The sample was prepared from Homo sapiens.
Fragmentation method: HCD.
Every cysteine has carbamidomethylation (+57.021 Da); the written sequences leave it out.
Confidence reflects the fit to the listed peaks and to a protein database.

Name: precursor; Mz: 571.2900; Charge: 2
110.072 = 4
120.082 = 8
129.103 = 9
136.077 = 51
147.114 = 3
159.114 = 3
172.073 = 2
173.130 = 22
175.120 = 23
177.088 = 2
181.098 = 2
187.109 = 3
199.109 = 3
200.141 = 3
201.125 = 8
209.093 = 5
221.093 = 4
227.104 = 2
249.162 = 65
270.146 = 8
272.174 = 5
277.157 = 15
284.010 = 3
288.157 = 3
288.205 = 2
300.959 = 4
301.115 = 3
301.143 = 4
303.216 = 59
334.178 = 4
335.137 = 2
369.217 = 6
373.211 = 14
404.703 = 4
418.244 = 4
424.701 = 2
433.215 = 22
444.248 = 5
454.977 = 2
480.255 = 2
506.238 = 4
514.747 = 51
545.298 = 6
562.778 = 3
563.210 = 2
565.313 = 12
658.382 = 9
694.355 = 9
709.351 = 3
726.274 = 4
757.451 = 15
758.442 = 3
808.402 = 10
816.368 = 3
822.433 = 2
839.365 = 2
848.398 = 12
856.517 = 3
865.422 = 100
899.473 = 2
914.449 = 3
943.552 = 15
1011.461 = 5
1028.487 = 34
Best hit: IYGNEFDKR
Assignment confidence: 0.99
Alternatives: none close
Modified residues: none
Molecular formula: C51H76N14O16
Monoisotopic mass: 1140.5564 Da
Precursor mass error: +7.9 ppm
Bond coverage: 8 of 8
Source protein: Interleukin-20 receptor subunit alpha (IL20RA, Q9UHF4)
Location: 291-299
Taxon: Homo sapiens
Precursor neutral mass: 1140.565 Da
Residues whose order the peaks leave open: none
Fragment ions: 175.120 (y1); 303.216 (y2); 418.244 (y3); 565.313 (y4); 694.355 (y5); 808.402 (y6); 404.703 (y6++); 865.422 (y7); 433.215 (y7++); 1028.487 (y8); 514.747 (y8++); 277.157 (b2); 334.178 (b3); 839.365 (b7); 848.398 (y7-NH3); 424.701 (y7-NH3++); 1011.461 (y8-NH3); 506.238 (y8-NH3++); 249.162 (a2); 562.778 (prec-NH3++); 172.073 (int GN); 221.093 (int YG); 301.115 (int GNE); 335.137 (int YGN); 120.082 (Imm-F); 136.077 (Imm-Y)